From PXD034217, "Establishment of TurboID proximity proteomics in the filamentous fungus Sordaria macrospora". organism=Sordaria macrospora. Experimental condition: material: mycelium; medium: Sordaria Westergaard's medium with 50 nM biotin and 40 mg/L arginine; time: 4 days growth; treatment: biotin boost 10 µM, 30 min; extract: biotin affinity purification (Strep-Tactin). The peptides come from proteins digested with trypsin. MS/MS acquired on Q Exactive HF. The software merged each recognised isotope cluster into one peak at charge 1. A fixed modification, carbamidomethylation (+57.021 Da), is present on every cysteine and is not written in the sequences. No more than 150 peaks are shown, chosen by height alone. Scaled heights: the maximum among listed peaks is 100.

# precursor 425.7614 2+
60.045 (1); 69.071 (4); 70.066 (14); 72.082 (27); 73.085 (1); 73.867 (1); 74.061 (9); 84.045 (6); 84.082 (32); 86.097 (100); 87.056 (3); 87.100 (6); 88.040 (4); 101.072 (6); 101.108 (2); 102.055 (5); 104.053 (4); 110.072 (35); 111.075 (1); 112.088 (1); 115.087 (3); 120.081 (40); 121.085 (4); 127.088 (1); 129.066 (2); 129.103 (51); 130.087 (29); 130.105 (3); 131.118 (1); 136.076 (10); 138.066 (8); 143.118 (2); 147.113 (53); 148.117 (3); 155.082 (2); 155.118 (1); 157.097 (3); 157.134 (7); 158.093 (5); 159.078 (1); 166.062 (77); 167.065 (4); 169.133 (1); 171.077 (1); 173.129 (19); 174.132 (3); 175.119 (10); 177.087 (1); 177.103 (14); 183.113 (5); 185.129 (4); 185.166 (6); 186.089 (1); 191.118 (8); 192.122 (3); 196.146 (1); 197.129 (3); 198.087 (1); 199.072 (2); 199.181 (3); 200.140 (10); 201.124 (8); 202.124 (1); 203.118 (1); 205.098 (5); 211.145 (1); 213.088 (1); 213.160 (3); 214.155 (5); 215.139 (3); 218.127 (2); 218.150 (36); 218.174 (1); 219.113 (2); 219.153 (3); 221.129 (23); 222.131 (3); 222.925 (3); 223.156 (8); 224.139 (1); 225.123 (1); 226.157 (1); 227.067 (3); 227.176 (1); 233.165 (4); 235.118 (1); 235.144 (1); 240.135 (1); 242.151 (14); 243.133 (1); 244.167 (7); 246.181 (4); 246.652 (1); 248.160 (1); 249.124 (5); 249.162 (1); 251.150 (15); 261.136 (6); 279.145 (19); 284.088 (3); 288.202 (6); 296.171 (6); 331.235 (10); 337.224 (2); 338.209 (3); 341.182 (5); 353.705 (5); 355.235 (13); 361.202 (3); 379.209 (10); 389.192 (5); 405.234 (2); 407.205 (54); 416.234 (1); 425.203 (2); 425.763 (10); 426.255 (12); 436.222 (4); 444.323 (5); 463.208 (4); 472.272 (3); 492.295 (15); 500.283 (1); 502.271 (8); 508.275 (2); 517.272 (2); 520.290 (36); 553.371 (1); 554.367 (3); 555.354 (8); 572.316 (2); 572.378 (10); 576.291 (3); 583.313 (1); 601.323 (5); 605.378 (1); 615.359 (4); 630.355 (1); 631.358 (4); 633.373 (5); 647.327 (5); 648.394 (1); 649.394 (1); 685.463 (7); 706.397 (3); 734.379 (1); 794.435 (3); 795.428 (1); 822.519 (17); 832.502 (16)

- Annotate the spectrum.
  immonium Q-NH3 at 84.045, immonium K-NH3 at 84.082, immonium L/I at 86.097, immonium L/I isotope at 87.100, immonium Q at 101.072, immonium K at 101.108, immonium H at 110.072, immonium H isotope at 111.075, y1-H2O at 129.103, y1-NH3 at 130.087, y1-H2O isotope at 130.105, a1 at 138.066, y1 at 147.113, y1 isotope at 148.117, int(IA-CO) at 157.134, b1 at 166.062, b1 isotope at 167.065, int(IA) at 185.129, int(II-CO) at 199.181, y2-H2O at 200.140, y2-NH3 at 201.124, int(IQ-CO) at 214.155, y2 at 218.150, y2 isotope at 219.153, int(II) at 227.176, int(IQ) at 242.151, a2 at 251.150, b2-H2O at 261.136, b2 at 279.145, y3 at 331.235, int(IQI) at 355.235, a3 at 379.209, b3-H2O at 389.192, b3 at 407.205, prec 2+ at 425.763, y4 at 444.323, a4 at 492.295, b4 at 520.290, y5-NH3 at 555.354, y5 at 572.378, a5 at 605.378, b5-H2O at 615.359, b5 at 633.373, y6 at 685.463

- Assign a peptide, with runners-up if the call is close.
  (fo)-HIQIIAK
Probability: 0.90

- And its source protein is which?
  Pyruvate kinase (SMACR_04927, A0A8S8ZME6), residues 247 to 253.

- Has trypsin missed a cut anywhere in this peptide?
  None were missed.

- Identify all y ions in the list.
  y1, y2, y3, y4, y5 and y6.

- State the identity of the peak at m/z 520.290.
  You are looking at b4 at m/z 520.290, which corresponds to the first 4 residues (HIQI), charge 1+.